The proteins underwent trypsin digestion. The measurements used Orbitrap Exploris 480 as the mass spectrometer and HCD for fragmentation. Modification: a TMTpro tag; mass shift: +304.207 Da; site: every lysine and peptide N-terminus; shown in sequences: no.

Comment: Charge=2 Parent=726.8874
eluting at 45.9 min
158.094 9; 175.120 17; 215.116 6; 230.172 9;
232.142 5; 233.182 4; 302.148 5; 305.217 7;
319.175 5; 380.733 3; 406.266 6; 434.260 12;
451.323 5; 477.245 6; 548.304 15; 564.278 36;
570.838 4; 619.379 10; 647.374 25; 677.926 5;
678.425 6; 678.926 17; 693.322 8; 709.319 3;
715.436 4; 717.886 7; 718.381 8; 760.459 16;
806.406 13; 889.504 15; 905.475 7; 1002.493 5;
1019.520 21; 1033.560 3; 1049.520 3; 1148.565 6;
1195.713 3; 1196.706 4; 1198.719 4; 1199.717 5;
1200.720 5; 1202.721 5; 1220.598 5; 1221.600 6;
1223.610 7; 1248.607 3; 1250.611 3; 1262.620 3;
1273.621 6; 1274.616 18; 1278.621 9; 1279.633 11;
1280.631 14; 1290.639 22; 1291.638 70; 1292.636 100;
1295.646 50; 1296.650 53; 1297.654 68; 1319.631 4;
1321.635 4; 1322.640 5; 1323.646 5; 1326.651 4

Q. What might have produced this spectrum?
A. ENVLESGTSGR
Chance of being right: 0.99

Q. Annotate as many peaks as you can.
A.
* 158.094 = y1-NH3
* 175.120 = y1
* 215.116 = y2-NH3
* 232.142 = y2
* 302.148 = y3-NH3
* 305.217 = intact tag
* 319.175 = y3
* 406.266 = a1
* 434.260 = b1
* 477.245 = y5
* 548.304 = b2
* 564.278 = y6
* 619.379 = a3
* 647.374 = b3
* 693.322 = y7
* 717.886 = precursor-H2O^2
* 718.381 = precursor-NH3^2
* 760.459 = b4
* 806.406 = y8
* 889.504 = b5
* 905.475 = y9
* 1002.493 = y10-NH3
* 1019.520 = y10
* 1033.560 = b7